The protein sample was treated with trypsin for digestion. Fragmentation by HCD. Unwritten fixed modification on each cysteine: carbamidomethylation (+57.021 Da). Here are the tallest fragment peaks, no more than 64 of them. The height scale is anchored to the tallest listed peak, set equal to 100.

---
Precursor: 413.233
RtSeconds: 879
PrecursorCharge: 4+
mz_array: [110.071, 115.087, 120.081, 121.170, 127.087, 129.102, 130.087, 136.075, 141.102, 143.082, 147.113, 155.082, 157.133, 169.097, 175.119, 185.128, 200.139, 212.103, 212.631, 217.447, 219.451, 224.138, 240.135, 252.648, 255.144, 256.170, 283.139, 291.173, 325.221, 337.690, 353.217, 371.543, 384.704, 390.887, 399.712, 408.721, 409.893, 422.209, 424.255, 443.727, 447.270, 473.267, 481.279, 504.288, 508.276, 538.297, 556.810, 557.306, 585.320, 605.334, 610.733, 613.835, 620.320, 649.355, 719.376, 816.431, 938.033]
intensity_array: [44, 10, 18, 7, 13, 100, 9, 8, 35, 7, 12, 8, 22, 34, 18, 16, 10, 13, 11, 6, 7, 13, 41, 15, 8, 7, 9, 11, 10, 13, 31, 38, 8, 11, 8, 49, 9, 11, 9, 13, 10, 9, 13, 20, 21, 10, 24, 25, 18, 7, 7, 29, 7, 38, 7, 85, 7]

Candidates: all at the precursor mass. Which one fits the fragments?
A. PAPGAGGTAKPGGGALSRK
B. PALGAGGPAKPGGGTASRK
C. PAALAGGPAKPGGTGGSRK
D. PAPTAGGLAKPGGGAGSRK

Answer: C

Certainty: 0.99
Ion assignments:
y(1)-18	129.10
y(9)	816.43
y(9)^2	408.72
b(3)	240.14
y(12)^3	371.54
y(15)^2	649.36
a(2)	141.10
b(2)	169.10
b(4)	353.22
y(14)^2	613.84
y(12)^2	556.81
internal AL-28	157.13
y(11)^2	508.28
y(5)	504.29
y(13)^2	585.32
internal AL	185.13
y(5)^2	252.65
b(6)	481.28
y(4)^2	224.14
internal GP-28	127.09
internal GGP	212.10
y(1)	147.11
y(4)	447.27
a(4)	325.22
internal AA-28	115.09
internal AK	200.14
b(7)	538.30
b(5)	424.26
y(1)-17	130.09
internal AGGP	283.14
internal GP	155.08
y(9)-18^2	399.71
internal AA	143.08
y(6)	605.33
y(8)	719.38